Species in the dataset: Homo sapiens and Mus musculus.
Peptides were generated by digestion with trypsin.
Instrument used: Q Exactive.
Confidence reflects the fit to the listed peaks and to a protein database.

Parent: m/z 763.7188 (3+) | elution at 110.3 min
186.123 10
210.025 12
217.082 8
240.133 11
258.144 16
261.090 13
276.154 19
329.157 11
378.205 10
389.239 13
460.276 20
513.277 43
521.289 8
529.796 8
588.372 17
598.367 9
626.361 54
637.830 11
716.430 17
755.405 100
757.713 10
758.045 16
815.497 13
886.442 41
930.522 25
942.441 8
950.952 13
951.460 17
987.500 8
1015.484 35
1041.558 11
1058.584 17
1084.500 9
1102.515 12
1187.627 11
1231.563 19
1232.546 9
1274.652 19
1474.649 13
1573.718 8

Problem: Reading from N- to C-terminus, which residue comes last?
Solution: Lysine, K.

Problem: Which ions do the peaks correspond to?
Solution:
755.405: b7
626.361: b6
513.277: b5
886.442: b8
1015.484: b9
930.522: y8
460.276: y4
276.154: y2
1274.652: y11
1231.563: b11
588.372: y5
1058.584: y9
716.430: y6
951.460: b17 2+ 13C
758.045: precursor-NH3 3+
258.144: y2-H2O
1474.649: b13
815.497: y7
389.239: y3
950.952: b17 2+
261.090: internal EM
1102.515: b10
1041.558: y9-NH3
637.830: y11 2+
329.157: b3
1187.627: y10
378.205: b7 2+
757.713: precursor-H2O 3+
1084.500: b10-H2O
598.367: a6
529.796: y9 2+
942.441: b17-NH3 2+
521.289: y9-NH3 2+
1573.718: b14
217.082: internal ES

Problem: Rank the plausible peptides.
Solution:
1. RGDALIEMESEQDVQKALEK - 0.99